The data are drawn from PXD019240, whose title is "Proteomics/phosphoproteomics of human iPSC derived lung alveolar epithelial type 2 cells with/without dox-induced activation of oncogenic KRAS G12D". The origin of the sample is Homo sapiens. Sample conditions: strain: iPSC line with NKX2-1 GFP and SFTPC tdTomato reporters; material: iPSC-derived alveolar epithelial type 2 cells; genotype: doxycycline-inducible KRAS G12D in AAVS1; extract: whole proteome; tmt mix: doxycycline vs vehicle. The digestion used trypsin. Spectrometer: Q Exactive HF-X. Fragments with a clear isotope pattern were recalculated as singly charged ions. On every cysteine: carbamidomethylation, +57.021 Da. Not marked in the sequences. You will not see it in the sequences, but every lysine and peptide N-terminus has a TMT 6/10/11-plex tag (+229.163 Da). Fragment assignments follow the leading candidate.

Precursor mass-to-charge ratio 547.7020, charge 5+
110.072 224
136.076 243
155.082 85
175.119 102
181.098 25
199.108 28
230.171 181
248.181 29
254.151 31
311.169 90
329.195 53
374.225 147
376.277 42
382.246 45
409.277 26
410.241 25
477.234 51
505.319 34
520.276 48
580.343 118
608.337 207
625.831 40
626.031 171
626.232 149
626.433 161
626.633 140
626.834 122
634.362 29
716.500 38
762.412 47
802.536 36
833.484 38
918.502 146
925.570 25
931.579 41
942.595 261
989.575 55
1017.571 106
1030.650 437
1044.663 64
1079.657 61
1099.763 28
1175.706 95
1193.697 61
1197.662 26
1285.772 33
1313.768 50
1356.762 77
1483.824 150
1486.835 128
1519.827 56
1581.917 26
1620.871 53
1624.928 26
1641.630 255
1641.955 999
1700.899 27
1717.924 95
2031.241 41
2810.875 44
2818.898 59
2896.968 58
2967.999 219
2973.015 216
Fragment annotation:
* 175.119 = y1
* 716.500 = y4
* 942.595 = y6
* 1079.657 = y7
* 1193.697 = y8
* 1356.762 = y9
* 1519.827 = y10
* 1620.871 = y11
* 1717.924 = y12
* 374.225 = b2
* 608.337 = b4
* 762.412 = b6
* 918.502 = b8
* 1017.571 = b9
* 925.570 = y6-NH3
* 1700.899 = y12-NH3
* 1197.662 = b11-H2O
* 580.343 = a4
* 989.575 = a9
* 254.151 = int(PGV)
* 410.241 = int(PGVGV)
* 110.072 = Imm-H
* 136.076 = Imm-Y
* 230.171 = whole tag
ID: GSPHPGVGVPTYYNHPEALKR
Confidence: almost certain, 99%
Not ruled out: none in contention
Modifications: only the fixed ones
Elemental formula: C119[13C]8H194N32[15N]2O33
Error: -0.7 ppm
Share of listed intensity explained: 35%
From protein: Mitotic deacetylase-associated SANT domain protein (MIDEAS, Q6PJG2)
Protein positions: 147-167
Protein's organism: Homo sapiens
Order not shown by the fragments: G1-S2, P3-H4, P5-G6, V7-G8, P16-E17, A18-K20